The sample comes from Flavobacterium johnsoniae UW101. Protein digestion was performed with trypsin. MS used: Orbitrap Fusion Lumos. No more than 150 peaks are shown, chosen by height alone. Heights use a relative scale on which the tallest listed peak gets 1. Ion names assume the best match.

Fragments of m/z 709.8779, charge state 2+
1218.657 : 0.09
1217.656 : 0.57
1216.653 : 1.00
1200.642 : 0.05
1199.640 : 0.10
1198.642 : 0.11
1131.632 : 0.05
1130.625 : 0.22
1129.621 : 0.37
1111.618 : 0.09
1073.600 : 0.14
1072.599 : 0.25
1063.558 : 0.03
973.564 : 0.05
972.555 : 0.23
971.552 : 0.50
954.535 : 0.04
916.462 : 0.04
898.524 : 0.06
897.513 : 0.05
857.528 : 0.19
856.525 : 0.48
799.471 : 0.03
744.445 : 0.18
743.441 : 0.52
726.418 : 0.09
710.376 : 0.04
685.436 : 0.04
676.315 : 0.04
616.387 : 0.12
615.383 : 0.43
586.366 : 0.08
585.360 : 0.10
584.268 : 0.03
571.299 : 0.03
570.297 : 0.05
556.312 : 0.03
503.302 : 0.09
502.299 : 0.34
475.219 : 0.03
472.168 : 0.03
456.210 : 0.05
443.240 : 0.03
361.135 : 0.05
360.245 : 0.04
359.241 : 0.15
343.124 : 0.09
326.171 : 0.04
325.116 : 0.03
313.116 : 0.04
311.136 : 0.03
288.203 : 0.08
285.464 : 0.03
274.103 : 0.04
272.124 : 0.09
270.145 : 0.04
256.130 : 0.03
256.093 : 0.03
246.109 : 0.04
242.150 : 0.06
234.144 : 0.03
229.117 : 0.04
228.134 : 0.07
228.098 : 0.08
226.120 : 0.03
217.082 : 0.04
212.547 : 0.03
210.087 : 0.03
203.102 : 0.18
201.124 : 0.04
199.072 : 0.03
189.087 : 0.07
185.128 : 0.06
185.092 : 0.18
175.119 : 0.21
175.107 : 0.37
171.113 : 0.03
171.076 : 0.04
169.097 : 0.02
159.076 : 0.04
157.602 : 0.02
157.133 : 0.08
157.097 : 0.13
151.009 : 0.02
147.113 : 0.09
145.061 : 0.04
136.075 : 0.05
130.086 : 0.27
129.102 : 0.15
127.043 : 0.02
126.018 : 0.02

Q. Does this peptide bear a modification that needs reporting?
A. Yes, the peptide has methylation on E10.

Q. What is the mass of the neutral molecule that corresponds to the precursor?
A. 1417.741 Da, calculated as (m/z − 1.00728) × 2.

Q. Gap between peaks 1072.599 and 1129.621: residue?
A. For a gap of 57.022, the match is glycine (G), with residue mass 57.021.

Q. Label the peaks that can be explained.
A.
y1: 175.119
y2: 288.203
y3: 359.241
y4: 502.299
y5: 615.383
y6: 743.441
y7: 856.525
y8: 971.552
y9: 1072.599
y10: 1129.621
y11: 1216.653
b2: 203.102
b7: 676.315
y6-NH3: 726.418
y10-H2O: 1111.618
y10-H2O(2+): 556.312
y11-H2O: 1198.642
b2-H2O: 185.092
b3-H2O: 272.124
a2: 175.107
internal-SG: 145.061
internal-AL-CO: 157.133
internal-GT: 159.076
internal-TS-H2O: 171.076
internal-AL: 185.128
internal-TS: 189.087
internal-TD-H2O: 199.072
internal-DL-CO: 201.124
internal-TD: 217.082
internal-TSG-H2O: 228.098
internal-DL: 229.117
internal-LQ: 242.150
internal-TSG: 246.109
internal-GTD-H2O: 256.093
internal-GTD: 274.103
internal-SGTD: 361.135
y3 M+1: 360.245
y4 M+1: 503.302
y5 M+1: 616.387
y6 M+1: 744.445
y7 M+1: 857.528
y8 M+1: 972.555
y8 M+2: 973.564
y9 M+1: 1073.600
y10 M+1: 1130.625
y10 M+2: 1131.632
y11-H2O M+1: 1199.640
y11-H2O M+2: 1200.642
y11 M+1: 1217.656
y11 M+2: 1218.657

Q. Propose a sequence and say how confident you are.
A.
#1 TTSGTDLQIE[+14.0157]ALR (fairly confident)

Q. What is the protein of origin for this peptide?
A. Uncharacterized protein (Fjoh_2051, A5FI91), residues 512 to 524.

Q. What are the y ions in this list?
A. y1, y2, y3, y4, y5, y6, y7, y8, y9, y10 and y11.

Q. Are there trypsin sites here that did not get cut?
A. No.